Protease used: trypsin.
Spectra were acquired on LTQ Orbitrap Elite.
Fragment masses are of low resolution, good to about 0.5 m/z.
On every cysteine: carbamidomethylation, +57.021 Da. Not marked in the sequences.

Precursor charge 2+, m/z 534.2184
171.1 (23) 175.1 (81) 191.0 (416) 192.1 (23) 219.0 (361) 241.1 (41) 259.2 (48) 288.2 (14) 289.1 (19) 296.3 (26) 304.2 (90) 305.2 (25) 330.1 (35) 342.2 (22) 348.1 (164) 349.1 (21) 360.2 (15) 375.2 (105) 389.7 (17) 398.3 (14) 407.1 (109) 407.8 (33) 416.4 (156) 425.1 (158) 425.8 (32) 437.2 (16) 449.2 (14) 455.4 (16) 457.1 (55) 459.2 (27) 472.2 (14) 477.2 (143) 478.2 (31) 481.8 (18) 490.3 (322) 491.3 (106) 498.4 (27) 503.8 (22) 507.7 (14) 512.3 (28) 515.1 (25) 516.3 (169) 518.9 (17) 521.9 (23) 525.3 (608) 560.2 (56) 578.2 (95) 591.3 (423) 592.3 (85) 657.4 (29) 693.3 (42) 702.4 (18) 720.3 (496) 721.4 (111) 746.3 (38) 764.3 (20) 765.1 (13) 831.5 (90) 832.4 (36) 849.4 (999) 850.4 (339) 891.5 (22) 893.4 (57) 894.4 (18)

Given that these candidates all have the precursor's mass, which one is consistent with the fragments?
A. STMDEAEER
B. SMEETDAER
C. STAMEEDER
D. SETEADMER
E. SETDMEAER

Result: B, SMEETDAER. Count of matched b and y ions: 6 for A, 17 for B, 5 for C, 7 for D and 9 for E.

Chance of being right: 99%
Peak assignments:
* 175.1 = y1
* 191.0 = a2
* 219.0 = b2
* 296.3 = y5²⁺
* 304.2 = y2
* 330.1 = b3-H2O
* 348.1 = b3
* 375.2 = y3
* 416.4 = y7-H2O²⁺
* 425.1 = y7²⁺
* 459.2 = b4-H2O
* 477.2 = b4
* 478.2 = b4 13C
* 490.3 = y4
* 491.3 = y4 13C
* 525.3 = prec-H2O²⁺
* 560.2 = b5-H2O
* 578.2 = b5
* 591.3 = y5
* 592.3 = y5 13C
* 693.3 = b6
* 720.3 = y6
* 721.4 = y6 13C
* 746.3 = b7-H2O
* 764.3 = b7
* 831.5 = y7-H2O
* 832.4 = y7-H2O 13C
* 849.4 = y7
* 850.4 = y7 13C
* 893.4 = b8
* 894.4 = b8 13C